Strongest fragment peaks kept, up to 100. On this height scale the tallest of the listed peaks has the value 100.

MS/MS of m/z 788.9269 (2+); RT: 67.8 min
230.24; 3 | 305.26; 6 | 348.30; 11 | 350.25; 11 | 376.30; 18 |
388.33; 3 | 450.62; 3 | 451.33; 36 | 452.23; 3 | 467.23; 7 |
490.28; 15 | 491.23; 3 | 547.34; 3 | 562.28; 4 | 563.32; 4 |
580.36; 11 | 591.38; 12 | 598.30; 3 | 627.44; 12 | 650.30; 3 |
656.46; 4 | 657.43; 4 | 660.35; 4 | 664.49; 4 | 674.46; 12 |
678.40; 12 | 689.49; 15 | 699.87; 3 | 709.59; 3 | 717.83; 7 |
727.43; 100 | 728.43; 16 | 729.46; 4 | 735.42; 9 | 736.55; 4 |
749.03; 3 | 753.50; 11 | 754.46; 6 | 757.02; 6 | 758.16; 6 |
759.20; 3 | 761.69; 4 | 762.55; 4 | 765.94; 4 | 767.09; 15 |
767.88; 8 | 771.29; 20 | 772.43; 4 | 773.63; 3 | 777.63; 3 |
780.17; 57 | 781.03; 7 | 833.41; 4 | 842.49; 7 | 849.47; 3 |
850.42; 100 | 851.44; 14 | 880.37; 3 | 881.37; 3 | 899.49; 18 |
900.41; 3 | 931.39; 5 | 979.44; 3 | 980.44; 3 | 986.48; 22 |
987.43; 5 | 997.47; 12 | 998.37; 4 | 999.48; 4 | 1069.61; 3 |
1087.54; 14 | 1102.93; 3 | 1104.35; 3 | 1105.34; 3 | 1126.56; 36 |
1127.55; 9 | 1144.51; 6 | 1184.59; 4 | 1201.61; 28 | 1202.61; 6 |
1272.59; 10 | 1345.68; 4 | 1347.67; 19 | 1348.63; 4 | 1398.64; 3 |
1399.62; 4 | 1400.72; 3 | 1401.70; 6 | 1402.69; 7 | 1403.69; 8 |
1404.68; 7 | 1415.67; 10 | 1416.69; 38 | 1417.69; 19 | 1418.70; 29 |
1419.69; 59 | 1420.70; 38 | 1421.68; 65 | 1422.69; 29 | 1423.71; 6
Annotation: 451.33 y1 +K(+304.21) | 580.36 y2 +E | 727.43 y3 +F | 842.49 y4 +D | 899.49 y5 +G | 986.48 y6 +S | 1087.54 y7 +T | 1201.61 y8 +N | 376.30 b1 +(+304.21)-A | 490.28 b2 +N | 591.38 b3 +T | 678.40 b4 +S | 735.42 b5 +G | 850.42 b6 +D | 997.47 b7 +F | 1126.56 b8 +E | 562.28 y2-H2O | 1069.61 y7-H2O | 1184.59 y8-NH3 | 660.35 b4-H2O | 833.41 b6-NH3 | 979.44 b7-H2O | 980.44 b7-NH3 | 348.30 a1 | 780.17 precursor-H2O²⁺ | 452.23 y1+i | 491.23 b2+i | 728.43 y3+i | 736.55 b5+i | 851.44 b6+i | 900.41 y5+i | 987.43 y6+i | 998.37 b7+i | 1127.55 b8+i | 1202.61 y8+i
ID: (+304.21)-ANTSGDFEK(+304.21)
Assignment confidence: 99%
PTMs: a TMTpro tag on the N-terminus and a TMTpro tag on K9 | Theoretical neutral mass: 1575.8390 Da | Share of listed intensity explained: 50% | Bond coverage: 8 of 8 | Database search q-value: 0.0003 | Measured neutral mass: 1575.839 Da | Order not fixed by the main ion series: none

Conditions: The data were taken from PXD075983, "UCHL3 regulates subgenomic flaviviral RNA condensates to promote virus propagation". Species sampled: Homo sapiens. Sample conditions: strain: HEK293; material: streptavidin pulldown of cell lysate; extract: biotinylated proteins (BASU proximity labelling, streptavidin enrichment); mixed conditions: ZIKV sfRNA-BoxB or control RNA motif, Zika virus or mock infection. Protease: trypsin. The peptide ions were fragmented by CID; the mass spectrometer was Q Exactive HF. Fragment m/z values are accurate only to about 0.5.